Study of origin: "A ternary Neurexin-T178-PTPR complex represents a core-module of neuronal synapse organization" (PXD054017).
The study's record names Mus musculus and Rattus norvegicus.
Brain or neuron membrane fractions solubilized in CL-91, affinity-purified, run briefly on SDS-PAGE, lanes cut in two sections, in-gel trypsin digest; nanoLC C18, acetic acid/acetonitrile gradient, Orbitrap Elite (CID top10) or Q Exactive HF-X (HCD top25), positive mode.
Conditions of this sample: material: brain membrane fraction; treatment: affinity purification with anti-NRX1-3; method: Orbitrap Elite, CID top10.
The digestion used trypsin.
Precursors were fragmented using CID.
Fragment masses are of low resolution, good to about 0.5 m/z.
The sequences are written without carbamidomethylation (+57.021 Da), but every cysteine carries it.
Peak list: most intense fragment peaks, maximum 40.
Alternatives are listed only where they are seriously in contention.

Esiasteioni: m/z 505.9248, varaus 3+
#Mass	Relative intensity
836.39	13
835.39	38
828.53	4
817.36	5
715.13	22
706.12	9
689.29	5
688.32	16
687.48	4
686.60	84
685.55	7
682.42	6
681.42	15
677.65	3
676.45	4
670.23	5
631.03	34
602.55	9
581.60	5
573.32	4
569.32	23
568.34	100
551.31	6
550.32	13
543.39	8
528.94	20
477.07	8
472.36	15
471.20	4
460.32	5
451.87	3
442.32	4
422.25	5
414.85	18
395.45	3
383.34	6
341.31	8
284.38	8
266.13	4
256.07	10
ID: SGE(-h2o)GFIDFIGQVHK
Confidence in the match: probable
Modifications: dehydration on E3
Elemental formula: C70H102N18O20
Theoretical neutral mass: 1514.7518 Da
Precursor mass error: +0.5 ppm
Explained intensity: 87%
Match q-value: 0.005
Precursor neutral mass: 1514.753 Da
Interpreted peaks: b3 256.07, y6^2 341.31, y3 383.34, y7^2 414.85, b5 460.32, y8^2 472.36, y9^2 528.94, y5-H2O 550.32, y5 568.34, y5+i 569.32, b6 573.32, y10^2 602.55, y11^2 631.03, y6 681.42, y6+i 682.42, b13^2 685.55, y12^2 686.60, b7 688.32, b7+i 689.29, y13-H2O^2 706.12, y13^2 715.13, b8-H2O 817.36, y7 828.53, b8 835.39, b8+i 836.39